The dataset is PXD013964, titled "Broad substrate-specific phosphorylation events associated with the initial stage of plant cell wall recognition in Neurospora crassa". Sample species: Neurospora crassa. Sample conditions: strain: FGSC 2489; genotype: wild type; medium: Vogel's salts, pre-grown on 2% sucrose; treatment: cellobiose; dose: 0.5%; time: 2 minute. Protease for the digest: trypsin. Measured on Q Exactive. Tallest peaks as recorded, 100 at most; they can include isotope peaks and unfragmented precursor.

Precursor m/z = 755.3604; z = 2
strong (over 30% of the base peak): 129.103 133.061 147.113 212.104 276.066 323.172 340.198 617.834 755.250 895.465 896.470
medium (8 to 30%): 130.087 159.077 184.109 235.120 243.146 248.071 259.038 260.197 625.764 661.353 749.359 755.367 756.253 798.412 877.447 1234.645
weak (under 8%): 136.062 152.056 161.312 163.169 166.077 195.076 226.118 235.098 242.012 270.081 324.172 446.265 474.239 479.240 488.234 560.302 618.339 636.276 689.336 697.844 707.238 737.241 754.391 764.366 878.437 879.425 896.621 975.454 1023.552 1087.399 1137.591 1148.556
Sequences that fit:
#1 DC[Carbamidomethyl]PNKPHTNGEIK, very strong, 99%
Modifications: carbamidomethylation on C2; Theoretical neutral mass: 1508.7042 Da; Intensity explained: 62%; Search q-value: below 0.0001; Protein: Zinc knuckle domain-containing protein (NCU05800, V5ILT0); Measured neutral mass: 1508.706 Da
Ion assignments: y1 = 147.113; y2 = 260.197; y4 = 446.265; y5 = 560.302; y6 = 661.353; y7 = 798.412; y8 = 895.465; y9 = 1023.552; y10 = 1137.591; y11 = 1234.645; y11 2+ = 617.834; y12 2+ = 697.844; b2 = 276.066; b11 2+ = 625.764; y1-H2O = 129.103; y1-NH3 = 130.087; y8-H2O = 877.447; y8-NH3 = 878.437; y12-NH3 2+ = 689.336; a2 = 248.071; PN-CO internal = 184.109; PN internal = 212.104; PH internal = 235.120; NK internal = 243.146; PNK internal = 340.198; PHTNGE internal = 636.276; y11 2+ 13C = 618.339; y8 13C = 896.470